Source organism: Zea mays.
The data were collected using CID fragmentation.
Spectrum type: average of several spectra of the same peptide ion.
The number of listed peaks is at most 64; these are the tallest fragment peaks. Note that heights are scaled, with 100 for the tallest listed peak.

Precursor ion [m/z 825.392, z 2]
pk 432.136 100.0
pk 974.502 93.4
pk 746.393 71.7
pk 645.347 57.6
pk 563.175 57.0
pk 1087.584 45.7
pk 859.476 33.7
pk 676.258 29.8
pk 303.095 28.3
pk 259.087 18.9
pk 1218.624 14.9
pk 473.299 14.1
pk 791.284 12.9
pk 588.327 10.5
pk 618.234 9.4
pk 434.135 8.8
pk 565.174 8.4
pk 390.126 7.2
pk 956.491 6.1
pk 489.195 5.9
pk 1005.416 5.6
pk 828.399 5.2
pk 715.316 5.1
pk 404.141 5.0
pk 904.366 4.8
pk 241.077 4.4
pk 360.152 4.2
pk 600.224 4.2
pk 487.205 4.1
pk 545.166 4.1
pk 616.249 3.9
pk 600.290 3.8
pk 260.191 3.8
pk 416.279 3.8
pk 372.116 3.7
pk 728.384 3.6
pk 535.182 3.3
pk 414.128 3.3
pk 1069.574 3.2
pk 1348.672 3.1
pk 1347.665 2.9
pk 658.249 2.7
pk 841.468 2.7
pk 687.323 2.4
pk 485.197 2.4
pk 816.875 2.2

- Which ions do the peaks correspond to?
  241.077 = EE-18 internal; 259.087 = EE internal; 260.191 = y2; 303.095 = b2; 360.152 = MID internal; 372.116 = EEM-18 internal; 390.126 = EEM internal; 404.141 = a3; 414.128 = b3-18; 416.279 = y4; 432.136 = b3; 473.299 = y5; 489.195 = EMID internal; 535.182 = a4; 545.166 = b4-18; 563.175 = b4; 588.327 = y6; 645.347 = y7; 658.249 = b5-18; 676.258 = b5; 728.384 = y8-18; 746.393 = y8; 791.284 = b6; 841.468 = y9-18; 859.476 = y9; 904.366 = b7; 956.491 = y10-18; 974.502 = y10; 1005.416 = b8; 1069.574 = y11-18; 1087.584 = y11; 1218.624 = y12; 1347.665 = y13; 1348.672 = y13 13C

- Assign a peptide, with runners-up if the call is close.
  1) (ac)-MEEMIDLTGDGGVLK: secure, 99%

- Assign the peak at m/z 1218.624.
  m/z 1218.624 is y12: the last 12 residues (MIDLTGDGGVLK), charge 1+.